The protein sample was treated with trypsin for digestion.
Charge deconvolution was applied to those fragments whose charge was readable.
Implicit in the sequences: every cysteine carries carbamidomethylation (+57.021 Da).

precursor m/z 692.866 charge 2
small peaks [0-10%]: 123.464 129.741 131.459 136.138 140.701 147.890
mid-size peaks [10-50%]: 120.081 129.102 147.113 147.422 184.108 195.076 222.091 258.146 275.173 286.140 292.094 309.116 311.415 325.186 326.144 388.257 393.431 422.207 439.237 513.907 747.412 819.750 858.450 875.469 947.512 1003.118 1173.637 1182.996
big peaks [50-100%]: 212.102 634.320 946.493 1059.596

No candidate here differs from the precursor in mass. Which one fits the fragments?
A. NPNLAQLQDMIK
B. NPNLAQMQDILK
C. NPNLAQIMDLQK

Answer: C

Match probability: 0.99
Identified fragments: 147.113 -> y1, 275.173 -> y2, 388.257 -> y3, 634.320 -> y5, 747.412 -> y6, 875.469 -> y7, 946.493 -> y8, 1059.596 -> y9, 1173.637 -> y10, 212.102 -> b2, 326.144 -> b3, 439.237 -> b4, 129.102 -> y1-H2O, 258.146 -> y2-NH3, 858.450 -> y7-NH3, 195.076 -> b2-NH3, 309.116 -> b3-NH3, 422.207 -> b4-NH3, 184.108 -> a2, 325.186 -> internal-PNL